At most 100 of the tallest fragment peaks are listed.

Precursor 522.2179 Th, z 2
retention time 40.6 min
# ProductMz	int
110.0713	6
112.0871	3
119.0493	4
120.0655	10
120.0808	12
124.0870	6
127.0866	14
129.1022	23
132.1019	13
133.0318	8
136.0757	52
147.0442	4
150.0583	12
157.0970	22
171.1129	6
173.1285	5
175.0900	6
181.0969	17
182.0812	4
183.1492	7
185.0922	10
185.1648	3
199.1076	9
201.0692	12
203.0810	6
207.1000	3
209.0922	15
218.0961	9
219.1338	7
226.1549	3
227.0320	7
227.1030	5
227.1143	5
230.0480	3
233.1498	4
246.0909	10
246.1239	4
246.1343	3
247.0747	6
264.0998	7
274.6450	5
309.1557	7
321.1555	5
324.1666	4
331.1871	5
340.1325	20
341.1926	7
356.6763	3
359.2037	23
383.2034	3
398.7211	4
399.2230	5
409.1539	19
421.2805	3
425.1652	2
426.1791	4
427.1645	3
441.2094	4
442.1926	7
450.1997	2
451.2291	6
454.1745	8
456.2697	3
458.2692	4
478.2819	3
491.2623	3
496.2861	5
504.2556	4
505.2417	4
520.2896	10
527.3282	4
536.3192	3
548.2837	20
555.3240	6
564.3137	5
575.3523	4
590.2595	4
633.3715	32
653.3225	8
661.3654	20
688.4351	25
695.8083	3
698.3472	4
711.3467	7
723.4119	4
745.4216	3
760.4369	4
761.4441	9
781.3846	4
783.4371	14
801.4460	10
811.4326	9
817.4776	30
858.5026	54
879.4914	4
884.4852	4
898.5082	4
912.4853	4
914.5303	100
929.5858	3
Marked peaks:
150.06	y1 +M
264.10	y2 +N
590.26	y5 +PTQ
209.09	b2 +[-17.0265]-QP
340.13	b3 +M
454.17	b4 +N
246.09	y2-H2O
247.07	y2-NH3
181.10	a2
426.18	a4
Proposed sequence: [-17.0265]-QPMNPTQNM
Certainty: probable
PTMs: cyclisation to pyroglutamate on the N-terminus | Calculated mass: 1042.4212 Da | Error: +0.0 ppm | Bonds covered: 5 of 8 | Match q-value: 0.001 | Protein match: Caprin-1 (CAPRIN1, Q14444) | Residues: 393-401 | Organism: Homo sapiens | Order not fixed by the main ion series: Q1-P2, P5-Q7

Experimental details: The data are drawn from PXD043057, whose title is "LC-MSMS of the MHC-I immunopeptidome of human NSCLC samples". Organism(s): Homo sapiens. Experimental condition: material: lung tumor tissue; clinical group: non-small cell lung carcinoma; extract: MHC class I immunoprecipitation (W6/32), eluted peptides. The peptides were not produced by a protease digestion step. Acquisition was done on orbitrap.